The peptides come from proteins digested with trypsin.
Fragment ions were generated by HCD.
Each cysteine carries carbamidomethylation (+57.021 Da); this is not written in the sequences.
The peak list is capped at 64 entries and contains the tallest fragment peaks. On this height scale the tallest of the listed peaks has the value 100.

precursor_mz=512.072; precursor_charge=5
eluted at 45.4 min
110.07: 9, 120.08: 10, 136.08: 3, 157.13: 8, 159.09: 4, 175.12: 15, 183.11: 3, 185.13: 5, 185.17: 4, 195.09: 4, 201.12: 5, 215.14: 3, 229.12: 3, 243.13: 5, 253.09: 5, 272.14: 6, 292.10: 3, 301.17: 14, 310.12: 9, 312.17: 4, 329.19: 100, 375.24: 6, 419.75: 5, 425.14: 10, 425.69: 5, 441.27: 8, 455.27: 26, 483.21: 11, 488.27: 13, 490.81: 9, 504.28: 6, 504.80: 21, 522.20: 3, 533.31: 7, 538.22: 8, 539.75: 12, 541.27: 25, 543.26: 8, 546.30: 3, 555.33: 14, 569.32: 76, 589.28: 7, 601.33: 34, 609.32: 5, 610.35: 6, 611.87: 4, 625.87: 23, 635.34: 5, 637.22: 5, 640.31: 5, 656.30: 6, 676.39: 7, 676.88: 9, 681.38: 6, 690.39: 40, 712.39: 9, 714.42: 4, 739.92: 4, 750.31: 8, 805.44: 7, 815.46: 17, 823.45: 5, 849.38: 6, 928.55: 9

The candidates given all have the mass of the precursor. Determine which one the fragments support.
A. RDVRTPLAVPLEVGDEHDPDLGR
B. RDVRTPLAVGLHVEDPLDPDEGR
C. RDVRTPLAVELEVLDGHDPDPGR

The answer is C, RDVRTPLAVELEVLDGHDPDPGR. Count of matched b and y ions: 5 for A, 6 for B and 16 for C.

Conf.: 99%
Ions assigned: 175.12 [y1] | 329.19 [y3] | 541.27 [y5] | 656.30 [y6] | 425.69 [y8++] | 483.21 [y9++] | 539.75 [y10++] | 589.28 [y11++] | 272.14 [b2] | 419.75 [b7++] | 455.27 [b8++] | 504.80 [b9++] | 569.32 [b10++] | 625.87 [b11++] | 690.39 [b12++] | 739.92 [b13++] | 312.17 [y3-NH3] | 681.38 [b12-H2O++] | 157.13 [LA-CO internal] | 185.13 [LA internal] | 195.09 [GH internal] | 201.12 [VE-CO internal] | 215.14 [EL-CO internal] | 229.12 [VE internal] | 243.13 [EL internal] | 253.09 [HD internal] | 310.12 [DGH internal] | 425.14 [DGHD internal] | 110.07 [imm. H]